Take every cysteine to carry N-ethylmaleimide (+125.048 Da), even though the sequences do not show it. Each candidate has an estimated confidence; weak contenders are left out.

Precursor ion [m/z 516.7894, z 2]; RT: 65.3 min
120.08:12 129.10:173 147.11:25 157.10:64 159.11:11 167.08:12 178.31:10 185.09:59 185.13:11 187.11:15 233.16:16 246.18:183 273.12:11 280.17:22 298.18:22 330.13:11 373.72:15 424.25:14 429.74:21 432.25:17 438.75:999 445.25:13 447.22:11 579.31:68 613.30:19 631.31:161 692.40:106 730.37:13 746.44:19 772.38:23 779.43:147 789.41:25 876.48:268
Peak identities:
147.11: y(1) +K
246.18: y(2) +V
432.25: y(4) +AD
579.31: y(5) +F
692.40: y(6) +L
779.43: y(7) +S
876.48: y(8) +P
438.75: y(8)++
157.10: b(2) +GV
429.74: y(8)-H2O++
129.10: a(2)
167.08: internal PS-H2O
185.09: internal PS
280.17: internal PSL-H2O
298.18: internal PSL
445.25: internal PSLF
447.22: internal LFAD
631.31: internal PSLFAD
120.08: F immonium
Top hit: GVPSLFADVK, probability 0.99
Modifications: none
Chemical formula: C48H77N11O14
Bond coverage: 7 of 9

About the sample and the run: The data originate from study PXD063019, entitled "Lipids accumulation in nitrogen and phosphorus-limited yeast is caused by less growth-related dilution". Species listed for the study: Yarrowia lipolytica and Rhodotorula toruloides. Sample details: strain: IFO0880; material: cells; method: label-free data-dependent acquisition, Orbitrap Fusion Lumos. The protease used was trypsin. The experiment used HCD for fragmentation.